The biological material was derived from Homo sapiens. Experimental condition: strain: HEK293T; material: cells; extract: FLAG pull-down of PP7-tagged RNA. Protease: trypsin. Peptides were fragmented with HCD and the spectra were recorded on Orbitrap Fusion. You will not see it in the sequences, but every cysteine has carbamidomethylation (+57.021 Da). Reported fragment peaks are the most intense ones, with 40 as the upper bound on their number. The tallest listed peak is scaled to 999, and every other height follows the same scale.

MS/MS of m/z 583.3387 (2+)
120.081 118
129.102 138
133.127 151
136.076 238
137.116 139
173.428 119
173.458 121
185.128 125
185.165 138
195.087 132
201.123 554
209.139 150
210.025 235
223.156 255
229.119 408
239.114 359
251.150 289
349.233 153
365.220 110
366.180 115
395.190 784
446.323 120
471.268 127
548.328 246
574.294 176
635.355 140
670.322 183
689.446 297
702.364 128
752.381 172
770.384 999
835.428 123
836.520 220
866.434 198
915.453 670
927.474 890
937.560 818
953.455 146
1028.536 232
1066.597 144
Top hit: VETFSGVYK[Label:2H(4)]K[Label:2H(4)] (confidence 99%)
Chemical formula: C54H76[2H]8N12O16 | Precursor error: -0.2 ppm | Matched intensity: 28% | Backbone bonds with an ion: 5 of 9 | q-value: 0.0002 | Source protein: Small ribosomal subunit protein eS7 (RPS7, P62081) | Location: 170-179 | Species: Homo sapiens | Neutral mass: 1164.663 Da
What each peak is:
120.081 118 immonium F
129.102 138 ?
133.127 151 y(1)-H2O
136.076 238 immonium Y
137.116 139 ?
173.428 119 ?
173.458 121 ?
185.128 125 ?
185.165 138 ?
195.087 132 ?
201.123 554 a(2)
209.139 150 ?
210.025 235 ?
223.156 255 ?
229.119 408 b(2)
239.114 359 ?
251.150 289 ?
349.233 153 ?
365.220 110 ?
366.180 115 ?
395.190 784 ?
446.323 120 y(3)
471.268 127 ?
548.328 246 ?
574.294 176 ?
635.355 140 ?
670.322 183 ?
689.446 297 y(6)
702.364 128 ?
752.381 172 ?
770.384 999 ?
835.428 123 ?
836.520 220 y(7)
866.434 198 ?
915.453 670 ?
927.474 890 ?
937.560 818 y(8)
953.455 146 ?
1028.536 232 ?
1066.597 144 y(9)